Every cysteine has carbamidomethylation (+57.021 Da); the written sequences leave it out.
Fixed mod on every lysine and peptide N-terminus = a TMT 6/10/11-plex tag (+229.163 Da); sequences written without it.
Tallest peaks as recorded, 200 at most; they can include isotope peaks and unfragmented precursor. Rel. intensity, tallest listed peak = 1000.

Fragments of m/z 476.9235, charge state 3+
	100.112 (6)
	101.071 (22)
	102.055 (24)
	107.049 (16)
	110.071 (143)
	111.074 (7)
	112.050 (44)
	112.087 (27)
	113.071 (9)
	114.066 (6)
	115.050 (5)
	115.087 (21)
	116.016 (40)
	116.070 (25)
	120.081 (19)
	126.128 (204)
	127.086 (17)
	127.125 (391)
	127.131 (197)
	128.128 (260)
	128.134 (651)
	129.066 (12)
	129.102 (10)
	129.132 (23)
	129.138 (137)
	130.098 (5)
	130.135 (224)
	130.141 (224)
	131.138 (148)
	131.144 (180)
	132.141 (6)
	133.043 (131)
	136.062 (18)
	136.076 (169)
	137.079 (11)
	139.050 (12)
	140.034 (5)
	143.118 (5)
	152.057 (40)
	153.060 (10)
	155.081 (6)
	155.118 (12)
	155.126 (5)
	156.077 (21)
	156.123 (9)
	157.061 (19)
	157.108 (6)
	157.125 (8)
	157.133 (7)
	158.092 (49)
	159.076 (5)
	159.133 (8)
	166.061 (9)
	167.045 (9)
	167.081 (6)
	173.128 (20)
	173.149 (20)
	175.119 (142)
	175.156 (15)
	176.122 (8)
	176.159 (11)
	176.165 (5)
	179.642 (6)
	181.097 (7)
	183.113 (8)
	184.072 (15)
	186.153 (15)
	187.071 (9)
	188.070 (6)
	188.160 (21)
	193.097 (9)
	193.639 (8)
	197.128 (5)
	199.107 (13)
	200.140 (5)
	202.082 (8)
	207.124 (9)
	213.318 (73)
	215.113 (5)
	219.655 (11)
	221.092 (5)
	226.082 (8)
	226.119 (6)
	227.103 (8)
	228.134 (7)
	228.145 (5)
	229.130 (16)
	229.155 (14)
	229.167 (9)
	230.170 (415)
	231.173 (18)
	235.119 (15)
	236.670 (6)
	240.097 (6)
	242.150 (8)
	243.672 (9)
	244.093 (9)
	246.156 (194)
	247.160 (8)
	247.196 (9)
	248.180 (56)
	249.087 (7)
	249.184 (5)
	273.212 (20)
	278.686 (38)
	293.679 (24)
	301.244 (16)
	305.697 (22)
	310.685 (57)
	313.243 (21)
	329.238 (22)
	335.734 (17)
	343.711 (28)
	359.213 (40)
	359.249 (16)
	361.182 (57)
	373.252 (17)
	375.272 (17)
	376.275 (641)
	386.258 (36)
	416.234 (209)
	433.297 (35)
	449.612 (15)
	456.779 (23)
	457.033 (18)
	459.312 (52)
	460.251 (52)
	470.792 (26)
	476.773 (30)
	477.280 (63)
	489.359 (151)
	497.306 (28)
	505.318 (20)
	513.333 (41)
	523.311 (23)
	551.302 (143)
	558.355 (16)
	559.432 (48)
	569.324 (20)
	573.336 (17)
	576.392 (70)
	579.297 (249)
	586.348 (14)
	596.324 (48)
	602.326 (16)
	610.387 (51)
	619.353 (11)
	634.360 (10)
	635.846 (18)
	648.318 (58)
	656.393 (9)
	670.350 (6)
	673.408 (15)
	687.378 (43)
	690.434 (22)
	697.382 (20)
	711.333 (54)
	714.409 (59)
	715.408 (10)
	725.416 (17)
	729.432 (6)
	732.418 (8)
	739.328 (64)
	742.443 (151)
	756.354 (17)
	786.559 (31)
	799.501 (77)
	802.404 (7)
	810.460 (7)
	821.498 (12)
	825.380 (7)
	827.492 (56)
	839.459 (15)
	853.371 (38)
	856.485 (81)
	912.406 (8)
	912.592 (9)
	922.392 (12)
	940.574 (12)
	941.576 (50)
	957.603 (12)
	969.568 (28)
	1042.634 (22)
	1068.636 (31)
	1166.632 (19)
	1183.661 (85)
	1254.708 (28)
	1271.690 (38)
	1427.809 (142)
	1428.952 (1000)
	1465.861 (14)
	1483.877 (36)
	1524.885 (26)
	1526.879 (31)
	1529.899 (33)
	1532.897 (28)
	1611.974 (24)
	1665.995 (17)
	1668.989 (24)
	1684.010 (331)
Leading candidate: EGYCNSLK (99%)
Modified residues: only the fixed ones | Molecular formula: C56[13C]8H103N13[15N]2O19S | Intensity explained: 49% | Bonds covered: 7 of 7 | Protein: Cytochrome c oxidase assembly factor 5 (COA5, Q86WW8) | Location: 44-51 | Neutral mass: 1427.749 Da | Order not shown by the fragments: none
Fragment assignments:
102.06 → immonium E
126.13 → reporter ion
127.13 → reporter ion
127.13 → reporter ion
128.13 → reporter ion
128.13 → reporter ion
129.13 → reporter ion
129.14 → reporter ion
130.14 → reporter ion
130.14 → reporter ion
131.14 → reporter ion
131.14 → reporter ion
132.14 → reporter ion isotope
133.04 → immonium C(cam)
136.08 → immonium Y
137.08 → immonium Y isotope
230.17 → whole tag
231.17 → whole tag isotope
236.67 → y2-NH3^2
359.21 → b1
359.25 → y1-NH3
376.28 → y1
416.23 → b2
489.36 → y2
551.30 → a3
576.39 → y3
579.30 → b3
673.41 → y4-NH3
690.43 → y4
711.33 → a4
739.33 → b4
825.38 → a5
853.37 → b5
922.39 → b6-H2O

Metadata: The sample was prepared from Homo sapiens. Cleavage enzyme: trypsin. Instrument used: Q Exactive HF-X. These are deconvoluted peaks, so an ion of higher charge, the precursor included, can appear at its 1+ m/z.